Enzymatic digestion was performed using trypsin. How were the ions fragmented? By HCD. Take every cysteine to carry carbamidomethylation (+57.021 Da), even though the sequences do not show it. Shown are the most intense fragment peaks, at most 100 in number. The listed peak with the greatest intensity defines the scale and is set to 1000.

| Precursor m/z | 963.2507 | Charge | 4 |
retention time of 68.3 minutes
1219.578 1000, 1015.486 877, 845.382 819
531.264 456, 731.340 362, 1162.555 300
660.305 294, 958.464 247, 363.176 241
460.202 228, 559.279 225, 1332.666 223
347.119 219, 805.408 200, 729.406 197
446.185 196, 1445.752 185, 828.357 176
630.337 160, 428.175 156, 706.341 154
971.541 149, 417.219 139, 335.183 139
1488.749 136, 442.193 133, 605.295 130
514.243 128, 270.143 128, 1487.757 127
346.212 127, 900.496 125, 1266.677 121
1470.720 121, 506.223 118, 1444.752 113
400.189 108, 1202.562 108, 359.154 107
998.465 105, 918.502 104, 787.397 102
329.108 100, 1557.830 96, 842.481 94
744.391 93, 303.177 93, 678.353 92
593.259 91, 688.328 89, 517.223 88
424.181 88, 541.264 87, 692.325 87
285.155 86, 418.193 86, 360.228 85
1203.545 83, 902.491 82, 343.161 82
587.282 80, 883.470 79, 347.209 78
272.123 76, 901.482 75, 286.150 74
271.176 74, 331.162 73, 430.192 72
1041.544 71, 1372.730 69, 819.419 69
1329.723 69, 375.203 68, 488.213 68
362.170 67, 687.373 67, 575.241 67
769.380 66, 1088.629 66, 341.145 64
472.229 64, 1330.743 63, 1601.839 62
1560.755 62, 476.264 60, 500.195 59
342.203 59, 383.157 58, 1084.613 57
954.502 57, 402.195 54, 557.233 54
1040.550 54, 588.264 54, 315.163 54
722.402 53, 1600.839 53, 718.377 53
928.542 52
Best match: none found
Neutral mass: 3848.974 Da